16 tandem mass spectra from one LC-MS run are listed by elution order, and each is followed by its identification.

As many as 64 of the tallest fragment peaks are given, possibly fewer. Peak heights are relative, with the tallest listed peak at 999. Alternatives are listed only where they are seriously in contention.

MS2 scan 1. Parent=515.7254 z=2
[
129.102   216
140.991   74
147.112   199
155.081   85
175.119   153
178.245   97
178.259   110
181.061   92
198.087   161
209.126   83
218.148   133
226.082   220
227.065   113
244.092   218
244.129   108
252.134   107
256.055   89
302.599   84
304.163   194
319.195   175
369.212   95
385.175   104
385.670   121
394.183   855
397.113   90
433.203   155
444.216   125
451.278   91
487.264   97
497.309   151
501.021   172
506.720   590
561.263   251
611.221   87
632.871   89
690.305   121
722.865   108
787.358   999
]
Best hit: QDPEQEER - almost certain, 99%
Mods: none
Molecular formula: C40H63N13O19
Mass error: -0.1 ppm
Bonds covered: 6 of 7
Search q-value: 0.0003
Annotated peaks: 175.119 (y1); 226.082 (b2-H2O); 227.065 (b2-NH3); 244.092 (b2); 304.163 (y2); 385.175 (y6-H2O(2+)); 385.670 (y6-NH3(2+)); 394.183 (y6(2+)); 433.203 (y3); 506.720 (parent-H2O(2+)); 561.263 (y4); 690.305 (y5); 787.358 (y6)

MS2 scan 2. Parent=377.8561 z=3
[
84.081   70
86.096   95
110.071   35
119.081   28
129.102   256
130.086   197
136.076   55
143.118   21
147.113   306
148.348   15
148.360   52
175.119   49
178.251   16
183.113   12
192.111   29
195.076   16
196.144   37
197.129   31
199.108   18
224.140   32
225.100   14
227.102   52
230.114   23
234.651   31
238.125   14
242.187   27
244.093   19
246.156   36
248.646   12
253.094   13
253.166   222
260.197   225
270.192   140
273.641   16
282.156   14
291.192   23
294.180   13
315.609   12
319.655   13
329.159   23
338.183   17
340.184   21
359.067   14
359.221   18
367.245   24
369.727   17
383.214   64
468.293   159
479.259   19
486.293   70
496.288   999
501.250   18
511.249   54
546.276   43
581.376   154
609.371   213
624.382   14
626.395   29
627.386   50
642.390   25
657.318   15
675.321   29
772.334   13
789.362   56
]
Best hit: TQINEYHAR - highly likely, 90%
Mods: none
Molecular formula: C48H74N16O16
Mass error: -0.4 ppm
Bonds covered: 7 of 8
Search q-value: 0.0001
Annotated peaks: 86.096 (Imm-L/I); 110.071 (Imm-H); 136.076 (Imm-Y); 175.119 (y1); 192.111 (y3(2+)); 230.114 (b2); 246.156 (y2); 273.641 (y4(2+)); 329.159 (y5-H2O(2+)); 383.214 (y3); 546.276 (y4); 675.321 (y5); 772.334 (y6-NH3); 789.362 (y6)

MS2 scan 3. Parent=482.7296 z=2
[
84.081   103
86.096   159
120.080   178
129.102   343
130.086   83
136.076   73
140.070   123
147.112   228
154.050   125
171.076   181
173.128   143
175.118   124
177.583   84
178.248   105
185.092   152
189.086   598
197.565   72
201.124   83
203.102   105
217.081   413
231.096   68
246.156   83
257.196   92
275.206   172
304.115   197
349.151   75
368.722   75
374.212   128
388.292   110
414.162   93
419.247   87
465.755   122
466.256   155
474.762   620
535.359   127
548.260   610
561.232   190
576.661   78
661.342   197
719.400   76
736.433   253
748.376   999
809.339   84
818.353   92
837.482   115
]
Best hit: SESLC[+71.0371]QAR - highly likely, 90%
Annotated peaks: 86.096 (Imm-L/I); 173.128 (SL-CO internal); 175.118 (y1); 189.086 (a2); 201.124 (SL internal); 217.081 (b2); 246.156 (y2); 304.115 (b3); 374.212 (y3); 548.260 (y4); 661.342 (y5); 748.376 (y6)

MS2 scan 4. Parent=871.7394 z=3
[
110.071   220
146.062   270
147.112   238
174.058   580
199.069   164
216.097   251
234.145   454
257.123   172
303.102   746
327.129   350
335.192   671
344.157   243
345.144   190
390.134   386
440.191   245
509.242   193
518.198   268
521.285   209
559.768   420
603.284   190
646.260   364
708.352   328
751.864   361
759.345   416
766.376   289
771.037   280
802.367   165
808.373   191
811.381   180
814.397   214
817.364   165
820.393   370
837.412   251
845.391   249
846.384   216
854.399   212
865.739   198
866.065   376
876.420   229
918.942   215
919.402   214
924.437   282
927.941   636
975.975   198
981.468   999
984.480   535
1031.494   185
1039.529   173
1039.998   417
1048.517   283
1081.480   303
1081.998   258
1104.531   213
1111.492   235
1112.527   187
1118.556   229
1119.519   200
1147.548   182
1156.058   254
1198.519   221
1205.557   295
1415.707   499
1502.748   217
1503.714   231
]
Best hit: [+42.0106]-MESQQLSQHSPISHGSAC[+71.0371]ASVTSK - highly likely, 90%
Annotated peaks: 110.071 (Imm-H); 146.062 (a1); 147.112 (y1); 174.058 (b1); 216.097 (SQ internal); 234.145 (y2); 257.123 (QQ internal); 303.102 (b2); 335.192 (y3); 344.157 (SQQ internal); 390.134 (b3); 440.191 (SQHS internal); 518.198 (b4); 521.285 (y5); 559.768 (y11(2+)); 603.284 (y12(2+)); 646.260 (b5); 708.352 (y14(2+)); 751.864 (y15(2+)); 759.345 (b6); 766.376 (y7); 771.037 (y22(3+)); 808.373 (b14-NH3(2+)); 811.381 (y16-H2O(2+)); 820.393 (y16(2+)); 837.412 (y8); 845.391 (b15(2+)); 865.739 (parent-H2O(3+)); 866.065 (parent-NH3(3+)); 918.942 (y18-H2O(2+)); 924.437 (y9); 927.941 (y18(2+)); 975.975 (y19-NH3(2+)); 981.468 (y10); 984.480 (y19(2+)); 1039.998 (y20-NH3(2+)); 1048.517 (y20(2+)); 1081.480 (b20-H2O(2+)); 1111.492 (b9); 1112.527 (y21(2+)); 1147.548 (y22-NH3(2+)); 1156.058 (y22(2+)); 1198.519 (b10); 1205.557 (y12); 1415.707 (y14); 1502.748 (y15)

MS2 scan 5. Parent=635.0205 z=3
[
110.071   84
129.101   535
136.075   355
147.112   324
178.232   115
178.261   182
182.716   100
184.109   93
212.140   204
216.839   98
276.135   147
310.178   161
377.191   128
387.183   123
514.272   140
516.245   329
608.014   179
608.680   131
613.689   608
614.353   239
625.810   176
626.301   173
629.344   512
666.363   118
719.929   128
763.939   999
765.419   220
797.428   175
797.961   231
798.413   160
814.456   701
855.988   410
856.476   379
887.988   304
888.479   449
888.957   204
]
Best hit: KM[Oxidation]TPALNRPVLLENYK - highly likely, 90%
Mods: oxidation on M2
Molecular formula: C85H143N23O24S
Mass error: -0.0 ppm
Bonds covered: 5 of 15
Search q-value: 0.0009
Annotated peaks: 129.101 (y1-H2O); 136.075 (Imm-Y); 147.112 (y1); 212.140 (b2-CH4SO); 276.135 (b2); 310.178 (y2); 377.191 (b3); 613.689 (parent-CH4SO(3+)); 614.353 (y10-H2O(2+)); 629.344 (parent-NH3(3+)); 763.939 (y13(2+)); 797.428 (b14(2+)); 814.456 (y14(2+)); 887.988 (y15(2+))

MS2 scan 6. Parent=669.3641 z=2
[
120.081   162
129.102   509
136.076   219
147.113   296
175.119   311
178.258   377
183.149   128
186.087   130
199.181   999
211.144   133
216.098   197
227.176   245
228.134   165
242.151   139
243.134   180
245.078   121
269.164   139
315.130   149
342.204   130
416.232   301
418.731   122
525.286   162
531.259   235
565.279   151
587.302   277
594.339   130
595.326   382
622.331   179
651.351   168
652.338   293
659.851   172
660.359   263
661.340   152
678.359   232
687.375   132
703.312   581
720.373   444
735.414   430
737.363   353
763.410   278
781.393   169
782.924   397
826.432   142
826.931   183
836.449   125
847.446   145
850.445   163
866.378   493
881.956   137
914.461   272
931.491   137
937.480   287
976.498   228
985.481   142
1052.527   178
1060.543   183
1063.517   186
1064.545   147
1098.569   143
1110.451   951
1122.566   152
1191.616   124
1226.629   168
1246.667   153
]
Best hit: RAPFDLFESKK - highly likely, 90%
Mods: none
Molecular formula: C62H96N16O17
Mass error: -0.2 ppm
Bonds covered: 5 of 10
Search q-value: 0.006
Annotated peaks: 120.081 (Imm-F); 129.102 (y1-H2O); 147.113 (y1); 587.302 (b5); 660.359 (parent-H2O(2+)); 847.446 (b7); 976.498 (b8); 1063.517 (b9); 1191.616 (b10)

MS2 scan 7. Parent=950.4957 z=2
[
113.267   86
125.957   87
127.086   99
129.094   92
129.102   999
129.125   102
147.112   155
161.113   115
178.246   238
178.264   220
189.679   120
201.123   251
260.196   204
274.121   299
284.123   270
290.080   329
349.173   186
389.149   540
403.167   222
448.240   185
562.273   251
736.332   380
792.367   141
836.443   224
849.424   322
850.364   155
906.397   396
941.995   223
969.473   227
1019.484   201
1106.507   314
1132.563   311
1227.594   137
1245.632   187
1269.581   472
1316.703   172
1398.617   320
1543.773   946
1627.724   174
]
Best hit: DLKPSNILINENC[+71.0371]DLK - highly likely, 90%
Annotated peaks: 129.102 (y1-H2O); 147.112 (y1); 201.123 (a2); 260.196 (y2); 792.367 (y6); 836.443 (y14(2+)); 906.397 (y7); 941.995 (parent-NH3(2+)); 1019.484 (y8); 1132.563 (y9); 1245.632 (y10); 1543.773 (y13)

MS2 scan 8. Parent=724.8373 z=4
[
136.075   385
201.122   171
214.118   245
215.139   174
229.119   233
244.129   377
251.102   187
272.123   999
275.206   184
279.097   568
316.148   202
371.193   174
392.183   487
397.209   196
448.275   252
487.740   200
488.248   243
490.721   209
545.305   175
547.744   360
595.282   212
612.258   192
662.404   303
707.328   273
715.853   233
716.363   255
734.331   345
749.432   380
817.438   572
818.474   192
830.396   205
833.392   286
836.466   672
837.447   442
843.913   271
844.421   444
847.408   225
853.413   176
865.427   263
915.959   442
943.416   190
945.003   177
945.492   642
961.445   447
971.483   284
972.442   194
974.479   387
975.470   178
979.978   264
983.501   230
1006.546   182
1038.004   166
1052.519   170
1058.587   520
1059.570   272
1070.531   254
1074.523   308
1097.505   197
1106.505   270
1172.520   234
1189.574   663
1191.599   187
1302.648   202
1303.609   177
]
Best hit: DGVLDSVTDQDSKDSTYSM[Oxidation]SSTLSLTK - highly likely, 90%
Mods: oxidation on M19
Molecular formula: C118H194N30O52S
Mass error: +0.8 ppm
Bonds covered: 7 of 26
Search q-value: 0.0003
Annotated peaks: 136.075 (Imm-Y); 244.129 (a3); 272.123 (b3); 316.148 (LDS internal); 448.275 (y4); 662.404 (y6); 749.432 (y7); 836.466 (y8); 983.501 (y9); 1052.519 (y10-H2O); 1070.531 (y10)

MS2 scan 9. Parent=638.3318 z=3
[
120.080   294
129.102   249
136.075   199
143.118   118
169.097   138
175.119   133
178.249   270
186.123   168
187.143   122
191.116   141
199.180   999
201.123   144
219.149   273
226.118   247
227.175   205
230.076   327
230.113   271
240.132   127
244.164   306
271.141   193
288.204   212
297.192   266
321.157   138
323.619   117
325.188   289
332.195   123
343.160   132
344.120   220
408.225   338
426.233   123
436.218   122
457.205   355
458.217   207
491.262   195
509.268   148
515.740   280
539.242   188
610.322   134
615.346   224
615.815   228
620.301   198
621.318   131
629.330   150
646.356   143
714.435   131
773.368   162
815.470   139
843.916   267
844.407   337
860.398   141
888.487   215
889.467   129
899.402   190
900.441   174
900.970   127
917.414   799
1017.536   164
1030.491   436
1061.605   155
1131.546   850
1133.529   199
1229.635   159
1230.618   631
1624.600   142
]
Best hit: IINDNLVTIGSSLDHC[+71.0371]K - highly likely, 90%
Annotated peaks: 129.102 (y1-H2O); 199.180 (a2); 227.175 (b2); 321.157 (y2); 343.160 (IND internal); 344.120 (NDN internal); 457.205 (INDN internal); 458.217 (y3); 615.815 (y11(2+)); 773.368 (y6); 843.916 (y15(2+)); 860.398 (y7); 899.402 (y8-H2O); 900.441 (y16(2+)); 917.414 (y8); 1030.491 (y9); 1131.546 (y10); 1230.618 (y11)

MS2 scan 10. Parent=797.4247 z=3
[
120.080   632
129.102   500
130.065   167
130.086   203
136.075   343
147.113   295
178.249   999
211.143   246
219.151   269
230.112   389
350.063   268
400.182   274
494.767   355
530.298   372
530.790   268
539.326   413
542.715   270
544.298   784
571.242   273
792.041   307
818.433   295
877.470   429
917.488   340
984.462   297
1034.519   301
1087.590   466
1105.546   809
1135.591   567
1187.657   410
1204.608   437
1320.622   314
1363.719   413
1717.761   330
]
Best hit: LPLVGGHEGAGVVVGMGENVKGWK - highly likely, 90%
Mods: none
Molecular formula: C107H172N30O30S
Mass error: -2.2 ppm
Bonds covered: 7 of 23
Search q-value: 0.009
Annotated peaks: 129.102 (y1-H2O); 130.086 (y1-NH3); 147.113 (y1); 211.143 (b2); 400.182 (GENV internal); 494.767 (b11(2+)); 544.298 (b12(2+)); 917.488 (y8); 1087.590 (b12); 1105.546 (y10); 1204.608 (y11)

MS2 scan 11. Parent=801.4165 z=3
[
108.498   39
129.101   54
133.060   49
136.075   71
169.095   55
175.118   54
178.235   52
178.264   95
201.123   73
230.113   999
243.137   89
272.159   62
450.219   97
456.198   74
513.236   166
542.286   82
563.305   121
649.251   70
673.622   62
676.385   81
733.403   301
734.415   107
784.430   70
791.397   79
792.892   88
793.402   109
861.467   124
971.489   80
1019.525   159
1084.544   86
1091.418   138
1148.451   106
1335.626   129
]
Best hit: SALEAEKELLNGQSAQGIITC[+71.0371]R - highly likely, 90%
Annotated peaks: 175.118 (y1); 272.159 (b3); 450.219 (y3); 563.305 (y4); 676.385 (y5); 733.403 (y6); 861.467 (y7); 971.489 (b9); 1019.525 (y9)

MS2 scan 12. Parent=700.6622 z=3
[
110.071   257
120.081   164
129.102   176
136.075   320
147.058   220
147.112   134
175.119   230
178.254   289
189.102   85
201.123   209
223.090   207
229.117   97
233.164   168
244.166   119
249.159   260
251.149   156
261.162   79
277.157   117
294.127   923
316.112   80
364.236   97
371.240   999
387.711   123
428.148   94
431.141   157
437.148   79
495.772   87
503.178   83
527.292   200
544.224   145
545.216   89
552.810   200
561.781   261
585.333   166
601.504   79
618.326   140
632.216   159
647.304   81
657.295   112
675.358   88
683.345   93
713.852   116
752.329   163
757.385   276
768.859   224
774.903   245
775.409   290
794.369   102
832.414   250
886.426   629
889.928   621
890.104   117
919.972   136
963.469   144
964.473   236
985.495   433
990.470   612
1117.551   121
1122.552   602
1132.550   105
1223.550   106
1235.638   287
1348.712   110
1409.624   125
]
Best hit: C[+71.0371]FDDAEIIHVEGDVDPVR - highly likely, 90%
Annotated peaks: 110.071 (Imm-H); 120.081 (Imm-F); 147.058 (a1); 175.119 (y1); 201.123 (VE-CO internal); 229.117 (VE internal); 251.149 (IH internal); 294.127 (a2); 316.112 (DAE internal); 364.236 (IIH internal); 371.240 (y3); 431.141 (DDAE internal); 437.148 (b3); 561.781 (y10(2+)); 585.333 (y5); 618.326 (y11(2+)); 757.385 (y7); 774.903 (y14(2+)); 775.409 (y14(2+) isotope); 832.414 (y15(2+)); 886.426 (y8); 889.928 (y16(2+)); 963.469 (y17(2+)); 985.495 (y9); 1122.552 (y10); 1235.638 (y11); 1348.712 (y12)

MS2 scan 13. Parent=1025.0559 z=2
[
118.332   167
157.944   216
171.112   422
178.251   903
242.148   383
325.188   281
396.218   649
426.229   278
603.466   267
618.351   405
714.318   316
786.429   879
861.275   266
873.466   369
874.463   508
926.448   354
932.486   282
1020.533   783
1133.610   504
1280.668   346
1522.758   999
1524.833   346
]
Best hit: AVAATIGANFIFSPASGIVDK - highly likely, 90%
Mods: none
Molecular formula: C94H149N23O28
Mass error: +1.5 ppm
Bonds covered: 9 of 20
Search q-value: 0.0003
Annotated peaks: 171.112 (b2); 242.148 (b3); 396.218 (b5-H2O); 426.229 (PASGI internal); 618.351 (y6); 786.429 (y8); 873.466 (y9); 1020.533 (y10); 1133.610 (y11); 1280.668 (y12); 1522.758 (y15)

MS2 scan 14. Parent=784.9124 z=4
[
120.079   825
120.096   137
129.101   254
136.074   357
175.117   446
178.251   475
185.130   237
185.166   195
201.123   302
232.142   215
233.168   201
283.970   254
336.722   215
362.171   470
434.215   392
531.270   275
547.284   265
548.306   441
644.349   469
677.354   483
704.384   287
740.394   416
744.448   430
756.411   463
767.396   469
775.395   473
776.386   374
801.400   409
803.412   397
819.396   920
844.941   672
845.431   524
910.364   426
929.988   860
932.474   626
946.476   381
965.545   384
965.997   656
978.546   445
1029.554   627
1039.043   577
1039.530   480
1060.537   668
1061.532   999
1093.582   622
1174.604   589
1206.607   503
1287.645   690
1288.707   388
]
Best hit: KLSNDNFLQFAGLSSQVLIDENTKLEGR - highly likely, 90%
Mods: none
Molecular formula: C137H222N38O46
Mass error: +0.1 ppm
Bonds covered: 10 of 27
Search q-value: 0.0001
Annotated peaks: 120.079 (Imm-F); 175.117 (y1); 201.123 (LS internal); 232.142 (y2); 531.270 (y9(2+)); 644.349 (y11(2+)); 801.400 (b7-H2O); 803.412 (b15-NH3(2+)); 819.396 (b7); 844.941 (y15(2+)); 929.988 (y17(2+)); 932.474 (b8); 1029.554 (b19-H2O(2+)); 1039.043 (y19(2+)); 1060.537 (b9); 1061.532 (y9); 1174.604 (y10)

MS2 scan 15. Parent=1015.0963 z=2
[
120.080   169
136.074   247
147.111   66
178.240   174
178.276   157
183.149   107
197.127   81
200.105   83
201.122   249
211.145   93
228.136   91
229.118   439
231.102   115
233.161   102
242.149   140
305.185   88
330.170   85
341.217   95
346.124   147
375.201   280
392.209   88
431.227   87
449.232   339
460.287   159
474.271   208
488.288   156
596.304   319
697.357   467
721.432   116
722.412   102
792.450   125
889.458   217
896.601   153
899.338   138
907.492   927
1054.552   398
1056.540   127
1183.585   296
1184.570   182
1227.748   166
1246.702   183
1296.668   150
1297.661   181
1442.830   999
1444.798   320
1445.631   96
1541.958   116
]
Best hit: IGAVFVPVGGGGLIAGIGAYLK - highly likely, 90%
Mods: none
Molecular formula: C97H157N23O24
Mass error: +0.4 ppm
Bonds covered: 8 of 21
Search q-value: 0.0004
Annotated peaks: 120.080 (Imm-F); 136.074 (Imm-Y); 147.111 (y1); 242.149 (b3); 341.217 (b4); 375.201 (GAVF internal); 460.287 (a5); 488.288 (b5); 721.432 (y7); 792.450 (y8); 1246.702 (y14); 1442.830 (y16)

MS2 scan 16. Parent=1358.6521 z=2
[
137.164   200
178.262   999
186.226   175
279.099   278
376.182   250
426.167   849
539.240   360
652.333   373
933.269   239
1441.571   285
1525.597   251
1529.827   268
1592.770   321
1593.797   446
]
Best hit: YDFLIVEDEPYYFLQM[Oxidation]NPYIK - highly likely, 90%
Mods: oxidation on M16
Molecular formula: C131H182N24O37S
Mass error: +2.9 ppm
Bonds covered: 5 of 20
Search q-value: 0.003
Annotated peaks: 279.099 (b2); 426.167 (b3); 539.240 (b4); 652.333 (b5); 1592.770 (y12)

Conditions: Experimental condition: organism: Saccharomyces cerevisiae. The digest was prepared with trypsin. Acquired with HCD fragmentation.